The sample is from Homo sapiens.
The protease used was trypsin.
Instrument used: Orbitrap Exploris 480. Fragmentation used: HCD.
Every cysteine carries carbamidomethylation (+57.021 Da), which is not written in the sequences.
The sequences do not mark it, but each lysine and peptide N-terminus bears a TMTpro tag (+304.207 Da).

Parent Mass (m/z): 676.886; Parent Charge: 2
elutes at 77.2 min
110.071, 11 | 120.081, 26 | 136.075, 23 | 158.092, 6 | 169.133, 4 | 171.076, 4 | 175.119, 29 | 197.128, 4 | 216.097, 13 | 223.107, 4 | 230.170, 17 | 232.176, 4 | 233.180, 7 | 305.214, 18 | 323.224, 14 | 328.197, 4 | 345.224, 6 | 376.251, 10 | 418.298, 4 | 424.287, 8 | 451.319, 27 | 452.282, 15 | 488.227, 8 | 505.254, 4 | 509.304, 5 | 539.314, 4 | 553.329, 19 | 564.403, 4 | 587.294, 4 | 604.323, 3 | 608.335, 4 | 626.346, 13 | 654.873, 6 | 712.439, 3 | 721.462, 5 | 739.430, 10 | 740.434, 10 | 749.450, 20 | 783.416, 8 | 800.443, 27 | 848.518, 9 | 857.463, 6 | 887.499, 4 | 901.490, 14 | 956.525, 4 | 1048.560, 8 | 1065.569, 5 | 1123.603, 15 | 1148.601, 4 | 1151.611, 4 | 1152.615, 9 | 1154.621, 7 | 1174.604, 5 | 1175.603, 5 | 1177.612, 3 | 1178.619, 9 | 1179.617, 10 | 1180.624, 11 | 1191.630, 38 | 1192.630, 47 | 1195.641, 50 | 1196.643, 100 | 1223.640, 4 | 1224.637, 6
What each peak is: 175.119 y(1); 345.224 y(3); 505.254 y(4); 604.323 y(5); 800.443 y(7); 901.490 y(8); 452.282 b(1); 553.329 b(2); 749.450 b(4); 848.518 b(5); 1065.569 b(7); 158.092 y(1)-NH3; 328.197 y(3)-NH3; 488.227 y(4)-NH3; 587.294 y(5)-NH3; 783.416 y(7)-NH3; 424.287 a(1); 120.081 F immonium; 305.214 cleaved tag
Putative IDs:
1. FTPVVCGLR - very strong, 99%
Mods: only the fixed ones | Chemical formula: C55[13C]7H102N14[15N]2O15S | Calculated mass: 1351.7607 Da | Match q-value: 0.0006 | Protein: Isoform 2 of Latent-transforming growth factor beta-binding protein 4 (LTBP4, Q8N2S1-2) | Protein positions: 36-44 | Stretches of unproven order: P3-V4